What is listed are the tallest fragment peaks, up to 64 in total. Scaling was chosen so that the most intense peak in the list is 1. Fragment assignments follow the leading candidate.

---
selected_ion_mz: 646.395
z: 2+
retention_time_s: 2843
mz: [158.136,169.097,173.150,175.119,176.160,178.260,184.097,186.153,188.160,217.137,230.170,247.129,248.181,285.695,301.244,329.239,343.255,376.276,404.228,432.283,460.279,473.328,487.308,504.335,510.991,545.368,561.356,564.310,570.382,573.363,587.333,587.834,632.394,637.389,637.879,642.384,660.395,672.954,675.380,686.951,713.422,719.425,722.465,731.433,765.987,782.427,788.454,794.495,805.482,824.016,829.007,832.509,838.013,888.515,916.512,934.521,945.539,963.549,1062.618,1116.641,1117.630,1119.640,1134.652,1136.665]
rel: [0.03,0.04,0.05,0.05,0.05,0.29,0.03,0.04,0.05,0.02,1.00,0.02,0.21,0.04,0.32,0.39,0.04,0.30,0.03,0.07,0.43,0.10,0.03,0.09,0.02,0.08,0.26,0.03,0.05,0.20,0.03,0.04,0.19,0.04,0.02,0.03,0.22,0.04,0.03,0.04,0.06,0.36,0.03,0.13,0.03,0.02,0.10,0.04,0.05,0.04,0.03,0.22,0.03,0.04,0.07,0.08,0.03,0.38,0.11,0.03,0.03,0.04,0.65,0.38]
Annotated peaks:
376.28,y1 +K[TMT6plex]
504.34,y2 +Q
561.36,y3 +G
632.39,y4 +A
719.43,y5 +S
832.51,y6 +L
963.55,y7 +M
329.24,b1 +[TMT6plex]-V
460.28,b2 +M
573.36,b3 +L
660.40,b4 +S
731.43,b5 +A
788.45,b6 +G
916.51,b7 +Q
487.31,y2-NH3
945.54,y7-H2O
642.38,b4-H2O
713.42,b5-H2O
301.24,a1
432.28,a2
545.37,a3
888.52,a7
637.39,precursor-H2O++
637.88,precursor-NH3++
230.17,tag ion
Peptide: [TMT6plex]-VMLSAGQK[TMT6plex]
ID confidence: firm, 99%
Chemical formula: C51[13C]8H104N12[15N]2O15S; Intensity explained: 63%; Bond coverage: 7 of 7; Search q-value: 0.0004; Precursor neutral mass: 1290.775 Da; Order not shown by the fragments: none

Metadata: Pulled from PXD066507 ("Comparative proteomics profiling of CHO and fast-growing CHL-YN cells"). Sample origin: Cricetulus griseus. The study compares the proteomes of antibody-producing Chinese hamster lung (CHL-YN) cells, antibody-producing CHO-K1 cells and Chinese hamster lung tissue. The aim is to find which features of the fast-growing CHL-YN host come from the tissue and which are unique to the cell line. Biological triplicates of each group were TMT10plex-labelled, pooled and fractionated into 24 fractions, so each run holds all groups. Sample details: tmt channels: CHO-K1-IgG cells, CHL-YN-IgG cells, lung tissue (triplicates); fraction: 23. The digestion used trypsin. MS2 spectra: HCD, acquired on Orbitrap Fusion Lumos.